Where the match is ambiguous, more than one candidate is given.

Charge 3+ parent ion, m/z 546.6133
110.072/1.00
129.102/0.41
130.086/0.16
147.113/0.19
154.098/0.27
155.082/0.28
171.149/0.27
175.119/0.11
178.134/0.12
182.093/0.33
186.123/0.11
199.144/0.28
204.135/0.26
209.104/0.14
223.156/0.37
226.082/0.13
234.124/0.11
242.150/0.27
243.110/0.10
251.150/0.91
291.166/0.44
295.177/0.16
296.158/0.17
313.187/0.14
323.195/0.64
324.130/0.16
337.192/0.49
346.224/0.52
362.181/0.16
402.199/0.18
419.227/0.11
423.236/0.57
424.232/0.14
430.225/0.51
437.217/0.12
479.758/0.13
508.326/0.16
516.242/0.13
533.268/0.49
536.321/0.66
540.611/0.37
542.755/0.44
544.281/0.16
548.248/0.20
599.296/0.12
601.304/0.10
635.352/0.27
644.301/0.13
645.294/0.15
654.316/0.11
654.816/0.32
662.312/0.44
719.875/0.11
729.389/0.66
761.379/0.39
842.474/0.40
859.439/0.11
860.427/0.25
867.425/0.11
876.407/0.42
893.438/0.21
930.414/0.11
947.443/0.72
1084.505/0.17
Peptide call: QALQLHADVENQSGK, 99%
Mods: none | Precursor error: +0.7 ppm | Explained intensity: 72% | Protein match: Arrestin domain-containing protein 1 (ARRDC1, Q8N5I2) | Location: 181-195 | Organism: Homo sapiens | Order not fixed by the main ion series: Q1-A2
Explained peaks: 110.072 = immonium H | 129.102 = y1-H2O | 130.086 = y1-NH3 | 147.113 = y1 | 182.093 = b2-H2O | 186.123 = y2-H2O | 204.135 = y2 | 209.104 = internal HA | 223.156 = internal LH-CO | 242.150 = internal LQ | 243.110 = internal NQ | 251.150 = internal LH | 291.166 = y3 | 295.177 = b3-H2O | 296.158 = b3-NH3 | 313.187 = b3 | 324.130 = internal HAD | 337.192 = b6-H2O^2+ | 402.199 = y4-NH3 | 419.227 = y4 | 423.236 = b4-H2O | 430.225 = b8-H2O^2+ | 437.217 = internal LHAD | 479.758 = b9-H2O^2+ | 516.242 = y5-NH3 | 533.268 = y5 | 536.321 = b5-H2O | 540.611 = p-H2O^3+ | 542.755 = y10^2+ | 544.281 = b10-H2O^2+ | 599.296 = y11^2+ | 601.304 = b11-H2O^2+ | 644.301 = y6-H2O | 654.316 = y12-H2O^2+ | 654.816 = y12-NH3^2+ | 662.312 = y6 | 719.875 = y13^2+ | 761.379 = y7 | 859.439 = b8-H2O | 860.427 = b8-NH3 | 876.407 = y8 | 930.414 = y9-NH3 | 947.443 = y9 | 1084.505 = y10

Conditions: Material from Homo sapiens was analysed. MS2 fragmentation method: HCD.